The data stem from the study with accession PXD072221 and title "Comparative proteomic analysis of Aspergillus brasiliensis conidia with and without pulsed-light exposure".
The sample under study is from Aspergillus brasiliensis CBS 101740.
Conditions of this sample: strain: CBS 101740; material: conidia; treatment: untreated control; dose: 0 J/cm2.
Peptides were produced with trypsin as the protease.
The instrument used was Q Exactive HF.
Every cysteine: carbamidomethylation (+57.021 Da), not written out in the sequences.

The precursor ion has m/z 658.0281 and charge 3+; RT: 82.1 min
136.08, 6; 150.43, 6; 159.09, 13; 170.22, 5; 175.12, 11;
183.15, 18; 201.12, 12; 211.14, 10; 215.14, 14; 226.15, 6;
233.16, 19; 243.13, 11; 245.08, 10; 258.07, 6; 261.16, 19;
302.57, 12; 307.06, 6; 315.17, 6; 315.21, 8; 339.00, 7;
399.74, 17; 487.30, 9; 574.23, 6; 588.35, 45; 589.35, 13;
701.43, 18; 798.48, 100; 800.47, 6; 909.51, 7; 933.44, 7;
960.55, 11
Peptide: FLVTLDEDLQPLTVNVR (prob. 0.90)
PTMs: none
Theoretical neutral mass: 1971.0677 Da
Precursor mass error: -2.6 ppm
Bonds covered: 6 of 16
Observed mass: 1971.062 Da
What each peak is: 175.12 y1 | 487.30 y4 | 588.35 y5 | 701.43 y6 | 798.48 y7 | 399.74 y7++ | 261.16 b2 | 909.51 y8-NH3 | 233.16 a2 | 183.15 internal-PL-CO | 201.12 internal-VT | 211.14 internal-PL | 215.14 internal-TL | 245.08 internal-DE | 315.17 internal-TVN